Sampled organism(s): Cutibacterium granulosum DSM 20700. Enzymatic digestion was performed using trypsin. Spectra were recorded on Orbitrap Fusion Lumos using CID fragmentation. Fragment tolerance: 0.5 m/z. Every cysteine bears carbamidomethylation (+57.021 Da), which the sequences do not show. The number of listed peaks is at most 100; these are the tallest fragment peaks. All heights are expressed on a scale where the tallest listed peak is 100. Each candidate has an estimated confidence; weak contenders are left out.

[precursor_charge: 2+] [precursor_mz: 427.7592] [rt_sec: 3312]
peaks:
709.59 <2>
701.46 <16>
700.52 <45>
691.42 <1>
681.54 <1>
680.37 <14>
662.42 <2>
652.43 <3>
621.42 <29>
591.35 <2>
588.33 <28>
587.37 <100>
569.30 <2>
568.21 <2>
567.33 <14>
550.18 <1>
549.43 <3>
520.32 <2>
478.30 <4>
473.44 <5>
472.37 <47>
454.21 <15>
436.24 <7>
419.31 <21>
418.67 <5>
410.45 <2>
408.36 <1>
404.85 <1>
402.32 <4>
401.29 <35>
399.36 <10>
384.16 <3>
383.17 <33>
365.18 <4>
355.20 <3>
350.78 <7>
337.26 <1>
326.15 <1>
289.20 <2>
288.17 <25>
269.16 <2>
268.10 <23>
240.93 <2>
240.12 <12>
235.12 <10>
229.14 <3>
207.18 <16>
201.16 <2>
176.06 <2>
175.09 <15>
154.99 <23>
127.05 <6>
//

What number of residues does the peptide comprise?
It has 8 residues.

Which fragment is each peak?
y1+ = 175.09 | y2+ = 288.17 | y3+ = 401.29 | y4+ = 472.37 | y5+ = 587.37 | y6+ = 700.52 | y6++ = 350.78 | y7++ = 399.36 | b2+ = 154.99 | b3+ = 268.10 | b4+ = 383.17 | b5+ = 454.21 | b6+ = 567.33 | b7+ = 680.37 | b4-H2O+ = 365.18 | b5-H2O+ = 436.24 | b6-H2O+ = 549.43 | b7-H2O+ = 662.42 | a2+ = 127.05 | a3+ = 240.12 | a4+ = 355.20 | a7+ = 652.43 | prec-H2O++ = 418.67 | y3+ iso1 = 402.32 | y4+ iso1 = 473.44 | b6+ iso1 = 568.21 | y5+ iso1 = 588.33 | b7+ iso1 = 681.54 | y6+ iso1 = 701.46

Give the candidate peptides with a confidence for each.
GPLDALIR (firm)

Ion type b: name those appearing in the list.
b2, b3, b4, b5, b6 and b7.

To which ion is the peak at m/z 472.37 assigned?
Ion: y4+. m/z: 472.37. Corresponds to the last 4 residues (ALIR), charge 1+.

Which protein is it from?
Succinate dehydrogenase (H641_00502, U1GJZ2), residues 118 to 125; it is shared, with other genes numbering 1.

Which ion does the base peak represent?
m/z 587.37 represents y5+, namely the last 5 residues (DALIR), charge 1+.